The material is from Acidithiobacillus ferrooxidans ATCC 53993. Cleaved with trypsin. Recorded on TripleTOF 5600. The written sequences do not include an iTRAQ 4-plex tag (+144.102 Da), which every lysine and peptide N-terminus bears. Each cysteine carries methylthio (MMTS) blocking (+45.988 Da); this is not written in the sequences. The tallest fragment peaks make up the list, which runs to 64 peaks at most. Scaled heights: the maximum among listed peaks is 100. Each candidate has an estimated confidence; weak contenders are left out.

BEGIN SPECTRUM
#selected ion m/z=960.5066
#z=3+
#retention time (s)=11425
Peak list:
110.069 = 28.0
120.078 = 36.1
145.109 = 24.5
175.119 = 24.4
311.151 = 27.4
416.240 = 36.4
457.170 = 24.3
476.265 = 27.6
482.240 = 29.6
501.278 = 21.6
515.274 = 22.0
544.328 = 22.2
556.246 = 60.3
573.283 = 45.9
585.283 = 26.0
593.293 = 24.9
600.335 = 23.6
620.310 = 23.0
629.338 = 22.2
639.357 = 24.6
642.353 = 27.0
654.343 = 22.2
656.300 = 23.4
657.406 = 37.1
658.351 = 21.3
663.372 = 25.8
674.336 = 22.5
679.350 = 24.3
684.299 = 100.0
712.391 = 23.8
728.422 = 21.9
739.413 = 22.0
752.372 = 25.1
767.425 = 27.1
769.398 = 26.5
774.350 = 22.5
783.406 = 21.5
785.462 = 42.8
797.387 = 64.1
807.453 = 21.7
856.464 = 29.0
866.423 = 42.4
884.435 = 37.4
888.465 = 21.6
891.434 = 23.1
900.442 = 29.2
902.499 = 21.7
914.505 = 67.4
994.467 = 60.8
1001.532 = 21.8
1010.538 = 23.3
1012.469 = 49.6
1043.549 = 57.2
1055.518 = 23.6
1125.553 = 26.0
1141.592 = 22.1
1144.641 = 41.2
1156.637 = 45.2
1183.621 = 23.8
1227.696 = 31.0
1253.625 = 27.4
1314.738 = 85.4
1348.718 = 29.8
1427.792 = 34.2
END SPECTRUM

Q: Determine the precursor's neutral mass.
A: Subtract 1.00728 from the m/z and multiply the result by 3: 2878.498 Da.

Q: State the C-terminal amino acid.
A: Arginine, symbol R.

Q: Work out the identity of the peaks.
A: cleaved tag 145.109, y1 175.119, b2 457.170, y4 544.328, b3 556.246, a4 656.300, y5 657.406, b4 684.299, y6 785.462, b5 797.387, y7 914.505, b7-H2O 994.467, b7 1012.469, y8 1043.549, b8 1125.553, y9 1156.637, b9 1253.625, y12 1427.792

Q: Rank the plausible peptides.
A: YCVQLSQIQAQISALEEQLQQIR
Match confidence: secure

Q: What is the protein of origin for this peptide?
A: Keratin, type I cytoskeletal 10 (KRT10, P13645, Homo sapiens), residues 400 to 422.